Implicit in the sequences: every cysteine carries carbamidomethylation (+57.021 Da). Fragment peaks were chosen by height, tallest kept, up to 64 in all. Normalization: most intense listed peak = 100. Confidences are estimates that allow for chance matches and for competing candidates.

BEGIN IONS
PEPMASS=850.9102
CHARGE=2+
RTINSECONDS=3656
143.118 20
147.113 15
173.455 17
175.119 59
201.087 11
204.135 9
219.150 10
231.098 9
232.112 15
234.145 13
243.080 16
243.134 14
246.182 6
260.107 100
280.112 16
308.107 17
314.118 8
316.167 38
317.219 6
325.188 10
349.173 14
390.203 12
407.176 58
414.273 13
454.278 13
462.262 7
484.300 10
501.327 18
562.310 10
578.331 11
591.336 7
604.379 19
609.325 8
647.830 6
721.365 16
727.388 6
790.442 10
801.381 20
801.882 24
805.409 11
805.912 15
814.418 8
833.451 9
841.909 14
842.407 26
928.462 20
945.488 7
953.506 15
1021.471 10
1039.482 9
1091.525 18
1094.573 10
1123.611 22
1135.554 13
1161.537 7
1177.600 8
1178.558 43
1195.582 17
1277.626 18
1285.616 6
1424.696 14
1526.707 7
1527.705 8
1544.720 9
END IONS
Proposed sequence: VCFVSYNSNEGIRR (99%)
Modified residues: only the fixed ones | Elemental formula: C72H113N23O23S | Explained intensity: 55% | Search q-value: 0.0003 | Residues whose order the peaks leave open: S5-Y6, N7-E10, G11-R13
Identified fragments:
mz,ion
260.107,b2+
175.119,y1+
407.176,b3+
1178.558,y10-NH3+
842.407,parent-NH3++
801.882,y13++ isotope
928.462,y8-NH3+
801.381,y13++
1277.626,y11-NH3+
501.327,y4+
1091.525,y9-NH3+
308.107,CF internal
1195.582,y10+
721.365,y12++
280.112,CF-CO internal
232.112,a2+
841.909,parent-H2O++
1424.696,y12-NH3+
484.300,y4-NH3+
814.418,y7-NH3+
1527.705,b13+ isotope
1526.707,b13+
945.488,y8+
647.830,y11++
727.388,y6-NH3+

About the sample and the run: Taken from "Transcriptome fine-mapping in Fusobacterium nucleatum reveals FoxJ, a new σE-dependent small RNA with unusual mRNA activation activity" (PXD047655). The sample under study is from Fusobacterium nucleatum subsp. nucleatum ATCC 23726. Gel band excision with in-gel trypsin digestion, or reduction/alkylation, acetone precipitation, Lys-C/trypsin digestion of total protein; nanoLC-MS/MS on Orbitrap Fusion ETD with EASY-nLC 1000; MaxQuant label-free quantification. Enzymatic digestion was performed using trypsin. The instrument was Orbitrap Fusion, and the fragmentation method was HCD.